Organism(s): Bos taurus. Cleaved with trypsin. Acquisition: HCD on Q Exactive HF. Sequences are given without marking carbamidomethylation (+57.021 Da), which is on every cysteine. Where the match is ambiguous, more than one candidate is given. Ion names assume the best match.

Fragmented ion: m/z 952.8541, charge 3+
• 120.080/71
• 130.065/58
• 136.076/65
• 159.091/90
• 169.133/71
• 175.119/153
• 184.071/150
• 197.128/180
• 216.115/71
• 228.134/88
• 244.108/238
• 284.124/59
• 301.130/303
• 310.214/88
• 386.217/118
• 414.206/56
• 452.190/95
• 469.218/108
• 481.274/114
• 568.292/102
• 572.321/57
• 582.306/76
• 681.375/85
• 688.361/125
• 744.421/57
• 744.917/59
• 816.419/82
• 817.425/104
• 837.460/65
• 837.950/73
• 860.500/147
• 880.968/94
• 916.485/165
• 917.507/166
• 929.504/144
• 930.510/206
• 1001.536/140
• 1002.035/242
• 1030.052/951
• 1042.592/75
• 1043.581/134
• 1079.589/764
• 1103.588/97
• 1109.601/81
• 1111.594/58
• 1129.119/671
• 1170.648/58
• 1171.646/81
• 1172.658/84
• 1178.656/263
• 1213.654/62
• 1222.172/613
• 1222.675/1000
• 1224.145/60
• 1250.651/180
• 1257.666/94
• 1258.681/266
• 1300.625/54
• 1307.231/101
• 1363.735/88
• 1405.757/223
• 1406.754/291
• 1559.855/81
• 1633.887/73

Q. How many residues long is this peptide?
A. Length: 28 residues.

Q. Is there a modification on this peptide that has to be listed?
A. No, there is none to report.

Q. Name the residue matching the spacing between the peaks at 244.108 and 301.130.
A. The gap comes to 57.022. The residue that fits is glycine (G), residue mass 57.021.

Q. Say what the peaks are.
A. 175.119 [y1+ +R]; 744.421 [y13++]; 837.460 [y15++ +GE]; 880.968 [y16++ +S]; 916.485 [y17++ +A]; 1001.536 [y19++ +VA]; 1030.052 [y20++ +G]; 1079.589 [y21++ +V]; 1129.119 [y22++ +V]; 1178.656 [y23++ +V]; 1222.172 [y24++ +S]; 1307.231 [y26++ +GI]; 244.108 [b2+ +GW]; 301.130 [b3+ +G]; 1213.654 [y24-NH3++]; 582.306 [b6-H2O+]; 681.375 [b7-H2O+]; 216.115 [a2+]; 228.134 [int GVA]; 120.080 [immonium F]; 159.091 [immonium W]; 744.917 [y13++ 13C]; 1002.035 [y19++ 13C]; 1222.675 [y24++ 13C]

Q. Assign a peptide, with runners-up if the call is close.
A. GWGISVVVGVAASGEEIATRPFQLVTGR - 99%

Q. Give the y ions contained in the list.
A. y1, y13, y15, y16, y17, y19, y20, y21, y22, y23, y24 and y26.

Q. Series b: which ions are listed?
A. b2 and b3.